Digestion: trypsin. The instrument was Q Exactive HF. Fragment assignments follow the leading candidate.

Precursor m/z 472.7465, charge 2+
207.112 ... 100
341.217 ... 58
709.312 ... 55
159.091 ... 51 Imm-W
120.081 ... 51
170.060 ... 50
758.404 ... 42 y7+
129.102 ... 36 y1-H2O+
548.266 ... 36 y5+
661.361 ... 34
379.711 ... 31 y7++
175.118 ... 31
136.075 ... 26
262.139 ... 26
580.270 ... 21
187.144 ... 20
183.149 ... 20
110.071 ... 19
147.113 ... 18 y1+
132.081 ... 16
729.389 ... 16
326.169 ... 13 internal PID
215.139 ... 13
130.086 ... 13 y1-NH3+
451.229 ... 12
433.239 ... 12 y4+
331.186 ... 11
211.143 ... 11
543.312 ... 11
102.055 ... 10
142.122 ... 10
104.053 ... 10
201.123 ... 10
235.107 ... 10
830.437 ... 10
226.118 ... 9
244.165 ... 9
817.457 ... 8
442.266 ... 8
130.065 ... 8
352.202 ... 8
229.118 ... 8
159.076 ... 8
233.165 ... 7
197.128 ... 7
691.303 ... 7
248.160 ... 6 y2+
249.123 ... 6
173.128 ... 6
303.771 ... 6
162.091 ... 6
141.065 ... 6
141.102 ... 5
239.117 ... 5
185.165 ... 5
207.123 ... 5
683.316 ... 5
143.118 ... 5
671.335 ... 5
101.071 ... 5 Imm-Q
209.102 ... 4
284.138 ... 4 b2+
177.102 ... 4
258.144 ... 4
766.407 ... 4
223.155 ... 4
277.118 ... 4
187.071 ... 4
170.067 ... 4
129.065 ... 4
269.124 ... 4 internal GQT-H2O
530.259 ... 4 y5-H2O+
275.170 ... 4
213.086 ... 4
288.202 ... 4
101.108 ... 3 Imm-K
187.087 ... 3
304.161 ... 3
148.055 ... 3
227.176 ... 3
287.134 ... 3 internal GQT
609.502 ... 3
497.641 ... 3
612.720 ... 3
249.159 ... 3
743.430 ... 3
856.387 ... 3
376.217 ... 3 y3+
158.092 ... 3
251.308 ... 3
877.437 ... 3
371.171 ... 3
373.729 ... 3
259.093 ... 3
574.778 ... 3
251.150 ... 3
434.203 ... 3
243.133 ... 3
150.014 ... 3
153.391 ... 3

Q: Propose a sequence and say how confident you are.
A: {"WPIDGQTK": 0.99}

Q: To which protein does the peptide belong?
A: Endothelin-converting enzyme 1-like (LOC116308221, A0A6P8J499, Actinia tenebrosa), residues 286 to 293.